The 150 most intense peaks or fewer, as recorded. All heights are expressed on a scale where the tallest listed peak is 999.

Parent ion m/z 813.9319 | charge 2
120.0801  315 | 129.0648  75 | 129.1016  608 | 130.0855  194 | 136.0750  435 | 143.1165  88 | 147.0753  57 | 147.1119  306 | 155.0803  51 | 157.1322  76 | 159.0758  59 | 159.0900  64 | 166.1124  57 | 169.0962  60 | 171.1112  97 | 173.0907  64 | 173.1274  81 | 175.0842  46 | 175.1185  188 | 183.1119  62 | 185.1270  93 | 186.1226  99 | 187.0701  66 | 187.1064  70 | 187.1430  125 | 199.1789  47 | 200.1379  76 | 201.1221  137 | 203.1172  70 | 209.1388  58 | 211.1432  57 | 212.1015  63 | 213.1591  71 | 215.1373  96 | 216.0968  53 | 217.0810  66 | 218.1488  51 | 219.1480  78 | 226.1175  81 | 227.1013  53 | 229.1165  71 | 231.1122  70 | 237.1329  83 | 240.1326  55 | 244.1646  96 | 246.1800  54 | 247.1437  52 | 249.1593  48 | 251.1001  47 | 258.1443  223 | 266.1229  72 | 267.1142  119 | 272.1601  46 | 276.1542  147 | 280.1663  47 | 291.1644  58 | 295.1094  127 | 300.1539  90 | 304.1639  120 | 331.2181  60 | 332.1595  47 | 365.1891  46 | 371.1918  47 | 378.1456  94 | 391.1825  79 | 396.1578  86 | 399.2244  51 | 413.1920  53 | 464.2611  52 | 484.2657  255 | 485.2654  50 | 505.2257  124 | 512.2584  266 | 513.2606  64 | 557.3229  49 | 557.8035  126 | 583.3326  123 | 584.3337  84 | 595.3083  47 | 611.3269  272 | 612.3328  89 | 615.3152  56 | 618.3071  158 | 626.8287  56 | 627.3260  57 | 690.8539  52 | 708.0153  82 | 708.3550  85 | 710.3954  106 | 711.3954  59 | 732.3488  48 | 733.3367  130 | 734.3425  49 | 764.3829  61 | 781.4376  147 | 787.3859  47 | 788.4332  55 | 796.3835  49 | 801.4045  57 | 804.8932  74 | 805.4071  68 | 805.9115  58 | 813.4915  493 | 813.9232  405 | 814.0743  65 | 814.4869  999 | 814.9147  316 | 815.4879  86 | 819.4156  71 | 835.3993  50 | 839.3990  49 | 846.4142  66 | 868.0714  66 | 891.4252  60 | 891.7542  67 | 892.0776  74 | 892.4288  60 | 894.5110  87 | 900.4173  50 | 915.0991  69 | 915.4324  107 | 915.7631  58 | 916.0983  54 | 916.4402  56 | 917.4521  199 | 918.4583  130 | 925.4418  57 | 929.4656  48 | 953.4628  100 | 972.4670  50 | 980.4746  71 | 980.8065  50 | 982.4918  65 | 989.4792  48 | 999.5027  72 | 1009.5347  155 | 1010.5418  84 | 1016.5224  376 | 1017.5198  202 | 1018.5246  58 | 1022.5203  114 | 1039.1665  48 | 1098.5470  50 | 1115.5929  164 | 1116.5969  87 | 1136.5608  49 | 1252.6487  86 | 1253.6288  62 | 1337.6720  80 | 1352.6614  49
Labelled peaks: y1-18 at 129.1016, precursor(2+) at 813.9232, y9 at 1016.5224, immonium F at 120.0801, y1 at 147.1119, b6 at 611.3269, b5 at 512.2584, a5 at 484.2657, y2-18 at 258.1443, y9 13C at 1017.5198, y8 at 917.4521, y1-17 at 130.0855, y10 at 1115.5929, y5 at 618.3071, b10 at 1009.5347, y2 at 276.1542, b8 at 781.4376, y8 13C at 918.4583, y6 at 733.3367, y4 at 505.2257, a6 at 583.3326, b3 at 304.1639, b7 at 710.3954, internal-AID at 300.1539, b6 13C at 612.3328, y10 13C at 1116.5969, b9 at 894.5110, y11 at 1252.6487, b10 13C at 1010.5418, a6 13C at 584.3337, y3 at 391.1825, a2 at 219.1480, y9-17 at 999.5027, internal-GAH at 266.1229, precursor-17(2+) at 805.4071, y7 at 846.4142, b5 13C at 513.2606, y14(2+) at 764.3829, b7 13C at 711.3954, y9 13C2 at 1018.5246, precursor-17(2+) 13C at 805.9115, y11(2+) 13C at 627.3260, y11(2+) at 626.8287, internal-FGAH at 413.1920, b2 at 247.1437, y13(2+) at 690.8539, internal-VAID at 399.2244, y8-17 at 900.4173, a5 13C at 485.2654, y6 13C at 734.3425, internal-GAHV at 365.1891
Candidate peptides: {"VFGAHVVAIDINDEK": "99%"}
Modifications: none
Bond coverage: 14 of 14
Measured neutral mass: 1625.849 Da
Order taken from the database: none

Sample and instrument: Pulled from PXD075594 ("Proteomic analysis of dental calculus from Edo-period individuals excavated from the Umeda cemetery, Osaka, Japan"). The sample: organism: Homo sapiens; material: dental calculus (archaeological). Cleavage enzyme: trypsin. Instrument used: Q Exactive Plus. Fragmentation used: HCD.